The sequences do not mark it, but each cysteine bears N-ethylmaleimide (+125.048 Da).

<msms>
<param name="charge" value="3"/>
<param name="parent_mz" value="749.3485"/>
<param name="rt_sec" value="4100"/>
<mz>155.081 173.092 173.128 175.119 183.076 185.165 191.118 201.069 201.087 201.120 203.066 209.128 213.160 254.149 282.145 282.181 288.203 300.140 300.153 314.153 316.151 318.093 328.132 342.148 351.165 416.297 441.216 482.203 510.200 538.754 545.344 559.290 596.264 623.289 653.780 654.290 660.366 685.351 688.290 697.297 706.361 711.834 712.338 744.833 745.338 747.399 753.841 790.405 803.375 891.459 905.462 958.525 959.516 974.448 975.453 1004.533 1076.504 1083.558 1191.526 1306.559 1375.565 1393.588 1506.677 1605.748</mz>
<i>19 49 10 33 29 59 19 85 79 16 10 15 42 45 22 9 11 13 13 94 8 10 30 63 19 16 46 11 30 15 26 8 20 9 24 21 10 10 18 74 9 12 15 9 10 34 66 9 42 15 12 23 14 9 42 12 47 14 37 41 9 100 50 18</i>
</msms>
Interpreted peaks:
  173.092 a2
  175.119 y1
  183.076 b2-H2O
  185.165 internal IV-CO
  201.087 b2
  203.066 internal SD
  213.160 internal IV
  282.145 b3-H2O
  288.203 y2
  300.140 internal VC-CO
  300.153 b3
  314.153 internal CI-CO
  316.151 internal LSD
  318.093 internal SDD
  328.132 internal VC
  342.148 internal CI
  416.297 y3
  441.216 internal VCI
  510.200 b4-H2O
  538.754 y8^2+
  545.344 y4
  596.264 y9^2+
  623.289 b5-H2O
  653.780 y10^2+
  660.366 y5
  688.290 y11-H2O^2+
  697.297 y11^2+
  744.833 y12-H2O^2+
  745.338 y12-H2O^2+ 13C
  747.399 y6
  753.841 y12^2+
  803.375 y13^2+
  975.453 y7
  1076.504 y8
  1191.526 y9
  1306.559 y10
  1375.565 y11-H2O
  1393.588 y11
  1506.677 y12
  1605.748 y13
Candidate: EAVCIVLSDDTCSDEKIR, 99%
Calculated mass: 2245.0243 Da | Bond coverage: 15 of 17 | Source protein: Transitional endoplasmic reticulum ATPase (Vcp, P46462)

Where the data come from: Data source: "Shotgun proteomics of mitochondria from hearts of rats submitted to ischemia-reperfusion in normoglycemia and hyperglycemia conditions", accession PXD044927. Source organism: Rattus norvegicus. The sample: material: cardiac mitochondria; treatment: ex vivo ischemia-reperfusion; medium: hyperglycemic Krebs-Henseleit buffer. Digestion protease: trypsin. MS instrument: Q Exactive HF.